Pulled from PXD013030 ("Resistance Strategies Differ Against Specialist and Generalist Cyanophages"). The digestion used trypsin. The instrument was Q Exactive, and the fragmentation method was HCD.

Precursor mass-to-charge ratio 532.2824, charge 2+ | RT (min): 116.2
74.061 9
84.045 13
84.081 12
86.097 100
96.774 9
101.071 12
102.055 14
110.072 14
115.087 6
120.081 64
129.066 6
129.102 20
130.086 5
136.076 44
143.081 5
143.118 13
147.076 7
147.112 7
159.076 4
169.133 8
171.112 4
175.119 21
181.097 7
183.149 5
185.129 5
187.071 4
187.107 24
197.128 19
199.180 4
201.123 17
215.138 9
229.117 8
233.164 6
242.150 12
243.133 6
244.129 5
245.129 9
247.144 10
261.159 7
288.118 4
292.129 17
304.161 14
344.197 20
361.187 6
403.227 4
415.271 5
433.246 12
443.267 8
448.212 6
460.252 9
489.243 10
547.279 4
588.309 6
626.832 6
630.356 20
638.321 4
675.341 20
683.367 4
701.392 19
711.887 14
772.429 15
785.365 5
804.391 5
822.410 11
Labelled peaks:
* 175.12 = y1
* 304.16 = y2
* 403.23 = y3
* 460.25 = y4
* 630.36 = y6
* 701.39 = y7
* 772.43 = y8
* 292.13 = b3
* 242.15 = internal AGL
* 84.05 = imm E-H2O
* 86.10 = imm L/I
* 102.06 = imm E
* 120.08 = imm F
Suggested sequence: SGFAAGLGVER
Confidence in the match: firm, 99%
Mass error: +4.2 ppm
Intensity explained: 40%
Cleavages seen: 7 of 10
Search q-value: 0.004
Neutral mass: 1062.550 Da
Residues whose order the peaks leave open: S1-F3, G6-L7